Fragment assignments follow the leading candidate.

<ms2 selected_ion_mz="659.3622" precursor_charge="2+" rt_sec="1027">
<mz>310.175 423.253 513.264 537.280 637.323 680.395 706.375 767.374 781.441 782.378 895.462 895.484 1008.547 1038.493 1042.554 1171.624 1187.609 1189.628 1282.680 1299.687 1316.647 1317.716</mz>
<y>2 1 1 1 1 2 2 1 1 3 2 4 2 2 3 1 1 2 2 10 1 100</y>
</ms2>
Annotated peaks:
310.18	y2
423.25	y3
680.40	y6
781.44	y7
895.48	y8
1042.55	y9
1189.63	y10
537.28	b4
782.38	b7
895.46	b8
1008.55	b9
513.26	y9-NH3^2
1317.72	precursor
Best match: KFFNTSGLLYK
Estimated probability: 0.99
Alternatives: nothing close
Modified residues: none | Elemental formula: C64H96N14O16 | Error: -2.3 ppm | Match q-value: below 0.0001 | Neutral mass: 1316.710 Da | Stretches of unproven order: S6-G7, Y10-K11

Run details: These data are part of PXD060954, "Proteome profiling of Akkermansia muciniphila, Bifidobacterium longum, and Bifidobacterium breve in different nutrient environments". The sample was sourced from Akkermansia muciniphila ATCC BAA-835. The sample: strain: ATCC BAA-835; treatment: monoculture; medium: BHI base medium; material: cell pellet; time: 24 h. For digestion, trypsin was used. Instrument used: timsTOF Pro.